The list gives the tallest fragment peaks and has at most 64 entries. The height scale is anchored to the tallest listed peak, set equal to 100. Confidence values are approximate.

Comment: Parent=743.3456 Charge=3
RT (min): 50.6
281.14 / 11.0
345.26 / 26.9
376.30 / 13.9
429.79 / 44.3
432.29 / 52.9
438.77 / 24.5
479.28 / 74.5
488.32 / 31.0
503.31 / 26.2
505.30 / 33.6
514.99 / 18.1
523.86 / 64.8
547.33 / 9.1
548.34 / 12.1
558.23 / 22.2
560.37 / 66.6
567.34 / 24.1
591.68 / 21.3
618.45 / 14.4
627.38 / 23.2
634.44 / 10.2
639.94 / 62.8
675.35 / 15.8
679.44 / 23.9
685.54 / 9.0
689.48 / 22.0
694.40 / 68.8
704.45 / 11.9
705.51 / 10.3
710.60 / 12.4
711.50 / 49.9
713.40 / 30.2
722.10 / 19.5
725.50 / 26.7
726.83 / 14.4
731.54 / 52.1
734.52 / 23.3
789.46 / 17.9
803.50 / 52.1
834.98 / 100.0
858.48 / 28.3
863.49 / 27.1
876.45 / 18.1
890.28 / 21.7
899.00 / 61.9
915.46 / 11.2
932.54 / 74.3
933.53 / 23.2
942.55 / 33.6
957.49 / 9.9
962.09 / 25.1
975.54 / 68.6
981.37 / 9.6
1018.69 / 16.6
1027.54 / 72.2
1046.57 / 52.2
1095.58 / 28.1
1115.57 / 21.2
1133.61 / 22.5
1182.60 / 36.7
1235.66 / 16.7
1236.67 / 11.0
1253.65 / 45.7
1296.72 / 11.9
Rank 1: [TMT6plex]-DSDGANSVASYENEGASGIR - firm
Modified residues: a TMT 6/10/11-plex tag on the N-terminus | Elemental formula: C87[13C]4H143N26[15N]O38 | Matched intensity: 64% | Backbone bonds with an ion: 13 of 19 | Protein match: Linker for activation of T-cells family member 1 (LAT, O43561) | Protein's organism: Homo sapiens
Interpreted peaks: 834.98: b14 2+, 932.54: y9, 1027.54: b19 2+, 975.54: b8, 560.37: y6, 639.94: b11-H2O 2+, 899.00: y18 2+ or b16 2+, 432.29: y4 or b2, 1046.57: b9, 803.50: y8, 1253.65: y12, 1182.60: y11, 942.55: y19 2+ or b17 2+, 713.40: b12 2+, 858.48: b7-H2O, 1095.58: y10, 863.49: b15 2+, 345.26: y3 or b1, 503.31: y5, 962.09: b18-H2O 2+, 567.34: b10 2+, 627.38: y12 2+, 933.53: y9 iso1, 1133.61: b10, 689.48: y7, 1115.57: b10-H2O, 876.45: b7, 789.46: b6, 1235.66: y12-H2O, 1018.69: b19-H2O 2+, 675.35: b5, 618.45: y12-H2O 2+, 548.34: y10 2+, 1296.72: b11, 704.45: b12-H2O 2+, 915.46: y9-NH3, 1236.67: y12-H2O iso1, 957.49: b8-H2O, 547.33: b3

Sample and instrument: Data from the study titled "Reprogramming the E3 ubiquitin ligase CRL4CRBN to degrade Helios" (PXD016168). Sample source (organism): Homo sapiens. Recorded for this sample: run type: fraction series; strain: Jurkat; material: cells; health: T-cell acute lymphoblastic leukemia cell line; time: 4 hours; tmt channels: vehicle (DMSO) x3, ALV1 1 µM, ALV2 1 µM; fraction: 19. Proteins were proteolysed with trypsin. Tandem mass spectra were obtained on Orbitrap Fusion Lumos by means of CID fragmentation. Expect fragment mass errors of up to 0.5 m/z.